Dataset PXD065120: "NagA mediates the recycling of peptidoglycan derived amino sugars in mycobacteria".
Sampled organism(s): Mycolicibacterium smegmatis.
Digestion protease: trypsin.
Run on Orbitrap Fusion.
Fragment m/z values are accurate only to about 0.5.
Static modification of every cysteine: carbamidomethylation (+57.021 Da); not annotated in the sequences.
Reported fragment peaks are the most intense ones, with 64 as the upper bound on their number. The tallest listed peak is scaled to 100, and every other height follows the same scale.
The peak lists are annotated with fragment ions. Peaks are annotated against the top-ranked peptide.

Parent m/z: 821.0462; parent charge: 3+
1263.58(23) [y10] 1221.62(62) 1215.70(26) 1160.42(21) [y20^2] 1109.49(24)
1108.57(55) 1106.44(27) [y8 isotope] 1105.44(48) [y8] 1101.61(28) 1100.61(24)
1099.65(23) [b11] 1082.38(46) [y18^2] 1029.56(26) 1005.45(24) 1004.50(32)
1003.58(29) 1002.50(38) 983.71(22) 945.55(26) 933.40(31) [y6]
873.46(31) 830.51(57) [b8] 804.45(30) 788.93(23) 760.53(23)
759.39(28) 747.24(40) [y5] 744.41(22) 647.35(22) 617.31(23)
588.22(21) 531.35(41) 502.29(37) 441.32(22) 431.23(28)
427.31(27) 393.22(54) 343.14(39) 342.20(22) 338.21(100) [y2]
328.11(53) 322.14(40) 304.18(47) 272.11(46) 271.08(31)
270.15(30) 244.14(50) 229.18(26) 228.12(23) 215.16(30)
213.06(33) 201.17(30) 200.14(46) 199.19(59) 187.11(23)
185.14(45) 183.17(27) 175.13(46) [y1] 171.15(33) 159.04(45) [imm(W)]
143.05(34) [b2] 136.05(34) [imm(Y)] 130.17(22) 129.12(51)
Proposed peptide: AAGVFDRLPDGVSAGDWYMDYR
Certainty: very strong
Other contenders: nothing close
Mods: none; Molecular formula: C110H157N29O34S; Precursor mass error: -0.0 ppm; Neutral mass: 2460.117 Da